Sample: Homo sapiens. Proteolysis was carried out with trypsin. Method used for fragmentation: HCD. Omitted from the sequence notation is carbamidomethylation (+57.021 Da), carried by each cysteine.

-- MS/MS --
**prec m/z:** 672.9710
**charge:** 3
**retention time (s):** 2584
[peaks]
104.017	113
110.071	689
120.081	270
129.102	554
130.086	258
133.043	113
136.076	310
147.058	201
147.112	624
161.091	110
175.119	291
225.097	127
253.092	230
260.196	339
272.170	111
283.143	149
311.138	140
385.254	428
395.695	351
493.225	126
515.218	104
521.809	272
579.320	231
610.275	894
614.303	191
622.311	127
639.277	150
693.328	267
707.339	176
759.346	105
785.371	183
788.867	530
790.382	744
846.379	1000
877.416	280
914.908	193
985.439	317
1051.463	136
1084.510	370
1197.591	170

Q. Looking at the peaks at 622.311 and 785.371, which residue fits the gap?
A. Delta = 163.060; match: tyrosine (Y) (residue mass 163.063).

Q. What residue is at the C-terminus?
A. Arginine (R).

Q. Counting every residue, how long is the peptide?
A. Peptide length = 16 residues.

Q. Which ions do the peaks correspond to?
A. y1 at 175.12 | y4 at 622.31 | y5 at 785.37 | y9++ at 614.30 | y11++ at 707.34 | y12++ at 788.87 | y13++ at 846.38 | y14++ at 914.91 | y14+++ at 610.28 | a2 at 161.09 | H immonium at 110.07 | F immonium at 120.08 | Y immonium at 136.08

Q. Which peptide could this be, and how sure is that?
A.
- TSHDYADRNTAYFWNR | 0.99